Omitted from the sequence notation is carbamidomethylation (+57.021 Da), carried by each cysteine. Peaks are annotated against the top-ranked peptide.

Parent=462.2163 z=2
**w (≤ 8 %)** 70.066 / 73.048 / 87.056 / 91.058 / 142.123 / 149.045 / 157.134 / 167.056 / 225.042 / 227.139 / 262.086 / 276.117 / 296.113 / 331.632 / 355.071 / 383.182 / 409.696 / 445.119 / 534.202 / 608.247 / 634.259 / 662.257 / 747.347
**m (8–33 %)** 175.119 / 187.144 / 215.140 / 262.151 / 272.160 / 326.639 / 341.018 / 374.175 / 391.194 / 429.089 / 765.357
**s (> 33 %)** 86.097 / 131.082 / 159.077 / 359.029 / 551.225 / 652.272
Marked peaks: L/I immonium 86.097 | a(2)+ 131.082 | b(2)+ 159.077 | y(1)+ 175.119 | int(LT-CO) 187.144 | int(LT) 215.140 | int(TC) 262.086 | y(2)+ 262.151 | b(3)+ 272.160 | y(4)++ 276.117 | y(5)++ 326.639 | y(6)-H2O++ 374.175 | y(6)++ 383.182 | y(3)+ 391.194 | y(7)-H2O++ 409.696 | y(4)-NH3+ 534.202 | y(4)+ 551.225 | y(5)-H2O+ 634.259 | y(5)+ 652.272 | y(6)-H2O+ 747.347 | y(6)+ 765.357
Candidates, best first: {"SALTCESR": "99%"}
PTMs: only the fixed ones; Molecular formula: C35H62N12O15S; Calculated monoisotopic mass: 922.4178 Da; Precursor error: +0.2 ppm; Matched intensity: 73%; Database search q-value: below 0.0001; Species: Frankia alni; Precursor neutral mass: 922.418 Da; Order not fixed by the main ion series: S1-A2

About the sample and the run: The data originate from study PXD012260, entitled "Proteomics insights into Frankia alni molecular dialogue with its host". This one is from Frankia alni ACN14a. The sample: strain: ACN14a. Digestion protease: trypsin. Note that the instrument was Q Exactive.